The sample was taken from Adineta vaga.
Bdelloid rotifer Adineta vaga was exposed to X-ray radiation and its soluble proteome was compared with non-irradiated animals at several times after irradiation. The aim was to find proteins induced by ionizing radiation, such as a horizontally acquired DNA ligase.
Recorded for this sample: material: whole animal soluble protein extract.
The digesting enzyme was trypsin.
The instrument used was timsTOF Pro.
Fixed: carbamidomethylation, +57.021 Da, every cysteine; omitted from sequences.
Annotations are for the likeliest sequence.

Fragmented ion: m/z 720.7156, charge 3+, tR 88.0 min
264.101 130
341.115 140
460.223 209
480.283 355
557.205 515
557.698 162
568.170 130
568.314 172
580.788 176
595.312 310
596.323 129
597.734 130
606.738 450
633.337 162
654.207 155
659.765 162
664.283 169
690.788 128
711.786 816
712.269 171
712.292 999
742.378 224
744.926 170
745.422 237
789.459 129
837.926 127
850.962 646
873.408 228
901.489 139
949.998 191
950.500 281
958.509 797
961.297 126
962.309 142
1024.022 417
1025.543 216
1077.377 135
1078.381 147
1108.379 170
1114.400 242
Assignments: {"744.93": "y12++", "850.96": "y14++ +PD", "901.49": "y15++ +T", "958.51": "y16++ +N", "1024.02": "y17++ +M", "460.22": "b4", "950.00": "y16-NH3++", "745.42": "y12++ isotope", "950.50": "y16-NH3++ isotope"}
Sequences that fit:
#1 IMNTPDILQYMGLIERPR: 90%
Theoretical neutral mass: 2159.1231 Da; Mass error: +0.9 ppm; Bonds covered: 5 of 17; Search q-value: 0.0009; Stretches of unproven order: P5-D6, I7-R18